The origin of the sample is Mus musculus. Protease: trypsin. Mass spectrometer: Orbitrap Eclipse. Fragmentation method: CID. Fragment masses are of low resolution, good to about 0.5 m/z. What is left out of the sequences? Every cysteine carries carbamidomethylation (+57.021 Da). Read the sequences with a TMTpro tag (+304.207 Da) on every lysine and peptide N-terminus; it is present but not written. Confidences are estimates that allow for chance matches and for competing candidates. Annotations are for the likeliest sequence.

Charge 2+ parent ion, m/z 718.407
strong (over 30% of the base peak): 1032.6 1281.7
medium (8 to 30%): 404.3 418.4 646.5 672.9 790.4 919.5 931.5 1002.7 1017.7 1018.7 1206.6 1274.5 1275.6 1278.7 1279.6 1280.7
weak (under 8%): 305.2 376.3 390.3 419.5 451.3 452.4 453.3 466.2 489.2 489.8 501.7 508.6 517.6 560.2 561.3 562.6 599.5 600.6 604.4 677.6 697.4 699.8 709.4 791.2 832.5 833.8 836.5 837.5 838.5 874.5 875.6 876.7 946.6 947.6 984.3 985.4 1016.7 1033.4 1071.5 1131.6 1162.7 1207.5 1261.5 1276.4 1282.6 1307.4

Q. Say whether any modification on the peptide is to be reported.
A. None.

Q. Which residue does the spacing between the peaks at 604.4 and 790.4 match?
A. Difference 186.0, in line with tryptophan (W) (residue mass 186.1).

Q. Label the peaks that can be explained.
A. 604.4 y5, 790.4 y6, 919.5 y7, 1032.6 y8, 404.3 b1, 646.5 b3, 832.5 b4, 931.5 b5, 1002.7 b6, 1162.7 b7, 376.3 a1, 1033.4 y8+i

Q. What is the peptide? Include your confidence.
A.
1. VLEWVACVR	0.99

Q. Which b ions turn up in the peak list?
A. b1, b3, b4, b5, b6 and b7.

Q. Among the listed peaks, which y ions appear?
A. y5, y6, y7 and y8.

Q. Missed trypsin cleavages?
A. Zero missed sites.

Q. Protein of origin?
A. Prolyl endopeptidase (Prep, Q9QUR6), residues 337 to 345.